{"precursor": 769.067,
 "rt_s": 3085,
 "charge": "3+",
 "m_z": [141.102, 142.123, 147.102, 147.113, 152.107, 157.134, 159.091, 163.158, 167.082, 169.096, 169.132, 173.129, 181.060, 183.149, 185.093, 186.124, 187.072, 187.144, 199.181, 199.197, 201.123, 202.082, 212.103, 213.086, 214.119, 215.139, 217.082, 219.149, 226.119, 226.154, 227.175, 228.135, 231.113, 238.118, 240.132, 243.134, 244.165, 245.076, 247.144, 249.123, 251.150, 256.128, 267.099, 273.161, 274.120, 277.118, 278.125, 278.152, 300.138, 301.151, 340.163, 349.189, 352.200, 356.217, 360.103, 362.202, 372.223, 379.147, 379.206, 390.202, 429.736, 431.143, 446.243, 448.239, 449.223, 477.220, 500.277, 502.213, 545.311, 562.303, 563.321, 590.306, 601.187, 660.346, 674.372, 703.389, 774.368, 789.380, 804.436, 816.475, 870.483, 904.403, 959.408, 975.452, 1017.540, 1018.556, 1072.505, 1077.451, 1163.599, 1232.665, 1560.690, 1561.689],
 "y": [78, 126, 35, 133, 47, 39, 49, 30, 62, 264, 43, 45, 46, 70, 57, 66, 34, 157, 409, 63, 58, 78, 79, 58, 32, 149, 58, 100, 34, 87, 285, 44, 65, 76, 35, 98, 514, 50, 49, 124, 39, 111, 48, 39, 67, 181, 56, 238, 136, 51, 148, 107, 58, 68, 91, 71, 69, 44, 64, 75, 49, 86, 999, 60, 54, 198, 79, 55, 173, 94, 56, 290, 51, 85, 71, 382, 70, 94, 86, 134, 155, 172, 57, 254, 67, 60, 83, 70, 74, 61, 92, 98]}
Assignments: y(1) +K at 147.113; y(2) +M at 278.152; y(3) +A at 349.189; y(4) +P at 446.243; y(5) +V at 545.311; y(5)^2 at 273.161; y(7) +ED at 789.380; y(8) +D at 904.403; y(9) +A at 975.452; b(2) +LT at 215.139; b(7) at 804.436; a(2) at 187.144; internal PAM at 300.138; internal SNV at 301.151; internal PNQ at 340.163; internal DED at 360.103; internal QHL at 379.206; internal ADED at 431.143; internal PNQH at 477.220; internal PNQHL at 590.306; internal PNQHLI at 703.389
Ranked matches:
1. LTPNQHLILSNVADEDVPAMK (0.99)
Modifications: none; Calculated mass: 2304.1784 Da; Share of listed intensity explained: 40%; Cleavages seen: 10 of 20; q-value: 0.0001; From protein: Sulfite reductase [NADPH] subunit beta (MMYC01_205688, A0A175W523); Taxon: Madurella mycetomatis; Measured neutral mass: 2304.179 Da; Residues the ladder does not order: L1-T2, P3-L7, I8-V12, E15-D16

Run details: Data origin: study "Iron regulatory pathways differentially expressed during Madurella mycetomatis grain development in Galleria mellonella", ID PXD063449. Organism of origin: Madurella mycetomatis. The sample: strain: MM55; material: mycelia; treatment: iron limitation; time: 7 days; medium: iron-deplete yeast nitrogen base with glucose and glutamine, pH 6.5; extract: SDS lysate, FASP tryptic digest. The digestion used trypsin. Tandem mass spectra were obtained on Q Exactive by means of HCD fragmentation.